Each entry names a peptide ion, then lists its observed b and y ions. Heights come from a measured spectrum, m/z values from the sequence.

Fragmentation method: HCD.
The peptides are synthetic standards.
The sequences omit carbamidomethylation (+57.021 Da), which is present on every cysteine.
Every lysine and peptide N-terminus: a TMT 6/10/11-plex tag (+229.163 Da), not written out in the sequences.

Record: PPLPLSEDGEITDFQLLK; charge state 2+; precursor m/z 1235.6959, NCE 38
327.223: 14.0 b1
376.276: 95.0 y1
424.276: 12.0 b2
489.360: 47.0 y2
537.360: 100.0 b3
602.444: 32.0 y3
634.413: 3.0 b4
730.502: 14.0 y4
747.497: 17.0 b5
834.529: 8.0 b6
877.571: 36.0 y5
963.571: 6.0 b7
992.598: 8.0 y6
1078.598: 21.0 b8
1093.646: 9.0 y7
1135.620: 3.0 b9
1206.729: 4.0 y8
1264.662: 14.0 b10
1377.746: 4.0 b11
1392.794: 10.0 y10
1593.821: 6.0 b13

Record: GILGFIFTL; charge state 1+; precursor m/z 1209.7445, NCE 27
287.192: 4.0 b1
400.276: 21.0 b2
513.360: 32.0 b3
570.381: 22.0 b4
717.450: 72.0 b5
810.476: 3.0 y7
830.534: 100.0 b6
977.602: 56.0 b7
1078.650: 33.0 b8

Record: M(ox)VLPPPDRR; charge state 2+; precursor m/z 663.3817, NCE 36
175.119: 100.0 y1
331.220: 48.0 y2
369.206: 2.0 y6²⁺
377.206: 12.0 b1
476.274: 17.0 b2
576.326: 7.0 b8²⁺
589.358: 30.0 b3
640.353: 3.0 y5
737.405: 16.0 y6
850.489: 4.0 y7
949.558: 5.0 y8
995.543: 9.0 b7
1151.644: 7.0 b8

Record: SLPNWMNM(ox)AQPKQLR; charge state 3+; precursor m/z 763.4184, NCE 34
175.119: 44.4 y1
317.202: 66.7 b1
430.286: 100.0 b2
435.790: 33.3 y5²⁺
499.819: 11.1 y6²⁺
535.338: 22.2 y7²⁺
641.382: 66.7 b4
827.461: 44.4 b5
870.572: 44.4 y5
929.984: 22.2 y13²⁺
958.502: 11.1 b6

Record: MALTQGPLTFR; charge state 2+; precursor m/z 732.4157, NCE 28
175.119: 60.0 y1
322.187: 19.0 y2
361.211: 100.0 b1
423.235: 11.0 y3
432.248: 76.0 b2
545.332: 63.0 b3
633.372: 17.0 y5
646.380: 38.0 b4
690.393: 46.0 y6
774.438: 51.0 b5
818.452: 26.0 y7
831.460: 40.0 b6
919.500: 42.0 y8
1032.584: 37.0 y9
1041.596: 23.0 b8
1103.621: 66.0 y10
1142.644: 16.0 b9

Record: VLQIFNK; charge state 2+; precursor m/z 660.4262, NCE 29
329.239: 96.0 b1
376.276: 27.0 y1
442.323: 59.0 b2
490.319: 31.0 y2
570.381: 63.0 b3
637.387: 82.0 y3
683.465: 62.0 b4
750.471: 53.0 y4
830.534: 20.0 b5
878.530: 60.0 y5
944.577: 11.0 b6
991.614: 100.0 y6

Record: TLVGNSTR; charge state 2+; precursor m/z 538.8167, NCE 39
175.119: 100.0 y1
276.167: 9.0 y2
331.218: 48.0 b1
363.199: 6.0 y3
444.302: 57.0 b2
534.263: 23.0 y5
543.370: 57.0 b3
600.392: 32.0 b4
633.331: 28.0 y6
714.435: 39.0 b5
746.416: 33.0 y7
801.467: 19.0 b6

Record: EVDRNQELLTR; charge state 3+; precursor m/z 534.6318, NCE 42
175.119: 100.0 y1
276.167: 25.0 y2
359.213: 39.0 b1
365.208: 18.0 b4²⁺
389.251: 35.0 y3
422.230: 12.0 b5²⁺
458.281: 22.0 b2
486.259: 20.0 b6²⁺
502.335: 42.0 y4
515.294: 37.0 y8²⁺
550.780: 82.0 b7²⁺
572.807: 3.0 y9²⁺
573.308: 47.0 b3
607.322: 32.0 b8²⁺
622.341: 12.0 y10²⁺
631.377: 18.0 y5
663.864: 12.0 b9²⁺
714.388: 11.0 b10²⁺
729.409: 3.0 b4
759.436: 9.0 y6
873.479: 12.0 y7
1100.553: 2.0 b7
1144.607: 1.0 y9
1213.637: 1.0 b8

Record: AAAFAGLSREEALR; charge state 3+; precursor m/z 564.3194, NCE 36
175.119: 100.0 y1
288.203: 6.0 y2
301.207: 18.0 b1
359.240: 27.0 y3
372.244: 12.0 b2
387.217: 3.0 y6²⁺
430.733: 3.0 y7²⁺
443.282: 47.0 b3
488.283: 15.0 y4
515.786: 3.0 y9²⁺
537.817: 13.0 b9²⁺
551.304: 7.0 y10²⁺
590.350: 53.0 b4
602.338: 7.0 b10²⁺
617.325: 21.0 y5
624.838: 7.0 y11²⁺
660.357: 7.0 y12²⁺
661.387: 16.0 b5
666.859: 46.0 b11²⁺
695.875: 21.0 y13²⁺
702.378: 53.0 b12²⁺
718.409: 50.0 b6
758.920: 37.0 b13²⁺
831.493: 5.0 b7

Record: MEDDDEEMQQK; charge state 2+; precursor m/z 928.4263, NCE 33
361.211: 53.0 b1
376.276: 82.0 y1
490.253: 51.0 b2
504.334: 64.0 y2
605.280: 100.0 b3
632.393: 46.0 y3
720.307: 88.0 b4
763.433: 43.0 y4
835.334: 100.0 b5
892.476: 32.0 y5
964.377: 32.0 b6
1021.519: 62.0 y6
1093.419: 46.0 b7
1136.546: 42.0 y7
1224.460: 21.0 b8
1251.572: 42.0 y8
1352.518: 26.0 b9
1366.599: 15.0 y9
1480.577: 12.0 b10
1495.642: 9.0 y10

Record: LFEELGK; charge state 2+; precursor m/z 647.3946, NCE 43
343.254: 100.0 b1
376.276: 31.0 y1
433.297: 60.0 y2
490.323: 25.0 b2
546.381: 31.0 y3
619.365: 32.0 b3
675.424: 17.0 y4
748.408: 38.0 b4
804.466: 12.0 y5
861.492: 10.0 b5
918.513: 5.0 b6
951.535: 19.0 y6

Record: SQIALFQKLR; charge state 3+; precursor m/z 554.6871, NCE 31
175.119: 80.0 y1
288.203: 8.0 y2
317.202: 23.0 b1
323.234: 6.0 y3²⁺
387.263: 7.0 y4²⁺
445.261: 37.0 b2
460.798: 14.0 y5²⁺
517.340: 9.0 y6²⁺
552.858: 14.0 y7²⁺
558.345: 35.0 b3
609.400: 19.0 y8²⁺
629.382: 74.0 b4
645.461: 7.0 y3
673.430: 32.0 y9²⁺
687.929: 78.0 b8²⁺
742.466: 64.0 b5
744.471: 100.0 b9²⁺
773.519: 12.0 y4
889.534: 15.0 b6
1017.593: 5.0 b7
1033.672: 10.0 y6
1104.709: 10.0 y7